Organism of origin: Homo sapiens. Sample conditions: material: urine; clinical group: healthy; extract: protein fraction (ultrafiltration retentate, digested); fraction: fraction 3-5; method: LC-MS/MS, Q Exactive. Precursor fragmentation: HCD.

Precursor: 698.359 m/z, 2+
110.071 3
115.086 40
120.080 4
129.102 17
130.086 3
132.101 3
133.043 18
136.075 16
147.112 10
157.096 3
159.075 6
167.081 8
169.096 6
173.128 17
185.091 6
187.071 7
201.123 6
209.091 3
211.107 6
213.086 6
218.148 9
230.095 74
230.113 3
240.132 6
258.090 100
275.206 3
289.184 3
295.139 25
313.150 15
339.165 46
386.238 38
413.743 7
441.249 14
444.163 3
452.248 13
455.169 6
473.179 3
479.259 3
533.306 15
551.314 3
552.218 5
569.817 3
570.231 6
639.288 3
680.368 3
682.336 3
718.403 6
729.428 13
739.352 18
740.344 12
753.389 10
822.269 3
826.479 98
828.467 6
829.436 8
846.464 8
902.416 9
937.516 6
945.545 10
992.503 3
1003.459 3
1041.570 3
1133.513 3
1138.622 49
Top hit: PC(+57.02)PSQPPVFPAAK
Estimated probability: 0.99
Not ruled out: none in contention
Elemental formula: C64H98N16O17S
Intensity explained: 66%
Protein's organism: Homo sapiens
Marked peaks:
110.071 3 ?
115.086 40 ?
120.080 4 immonium F
129.102 17 y1-18
130.086 3 y1-17
132.101 3 ?
133.043 18 immonium C(cam)
136.075 16 ?
147.112 10 y1
157.096 3 internal PS-28
159.075 6 ?
167.081 8 internal PS-18
169.096 6 internal PA
173.128 17 ?
185.091 6 internal PS
187.071 7 ?
201.123 6 y2-17
209.091 3 ?
211.107 6 ?
213.086 6 ?
218.148 9 y2
230.095 74 a2
230.113 3 ?
240.132 6 internal PAA
258.090 100 b2
275.206 3 ?
289.184 3 y3
295.139 25 internal PSQ-18
313.150 15 internal PSQ
339.165 46 ?
386.238 38 y4
413.743 7 y8^2+
441.249 14 internal PPVF
444.163 3 ?
452.248 13 ?
455.169 6 ?
473.179 3 internal C(+57.02)PSQ
479.259 3 ?
533.306 15 y5
551.314 3 ?
552.218 5 b5-18
569.817 3 y11^2+
570.231 6 b5
639.288 3 ?
680.368 3 ?
682.336 3 ?
718.403 6 ?
729.428 13 y7
739.352 18 ?
740.344 12 ?
753.389 10 ?
822.269 3 ?
826.479 98 y8
828.467 6 ?
829.436 8 ?
846.464 8 ?
902.416 9 ?
937.516 6 y9-17
945.545 10 ?
992.503 3 ?
1003.459 3 ?
1041.570 3 y10
1133.513 3 ?
1138.622 49 y11